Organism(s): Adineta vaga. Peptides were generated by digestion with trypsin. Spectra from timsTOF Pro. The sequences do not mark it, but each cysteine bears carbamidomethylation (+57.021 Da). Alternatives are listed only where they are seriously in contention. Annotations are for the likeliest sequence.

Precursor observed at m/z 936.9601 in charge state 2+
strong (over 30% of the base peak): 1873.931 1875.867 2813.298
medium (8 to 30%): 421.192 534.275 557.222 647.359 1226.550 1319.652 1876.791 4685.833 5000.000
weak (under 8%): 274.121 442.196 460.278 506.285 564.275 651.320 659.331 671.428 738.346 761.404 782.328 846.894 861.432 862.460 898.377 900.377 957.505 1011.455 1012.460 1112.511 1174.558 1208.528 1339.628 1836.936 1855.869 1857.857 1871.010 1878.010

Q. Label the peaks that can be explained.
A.
m/z 274.121: b2
m/z 421.192: b3
m/z 534.275: b4
m/z 564.275: y5
m/z 647.359: b5
m/z 651.320: y6
m/z 738.346: y7
m/z 761.404: b6
m/z 862.460: b7
m/z 898.377: y8
m/z 957.505: b8-H2O
m/z 1011.455: y9
m/z 1112.511: y10
m/z 1208.528: y11-H2O
m/z 1226.550: y11
m/z 1339.628: y12

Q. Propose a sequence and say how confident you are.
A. {"LCFLINTICSSSAQMK": "99%"}

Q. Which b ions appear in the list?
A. b2, b3, b4, b5, b6 and b7.

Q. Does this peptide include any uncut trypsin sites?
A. Zero.

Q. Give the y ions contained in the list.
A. y5, y6, y7, y8, y9, y10, y11 and y12.

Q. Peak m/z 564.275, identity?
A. mz=564.275; ion=y5; description=the last 5 residues (SAQMK), charge 1+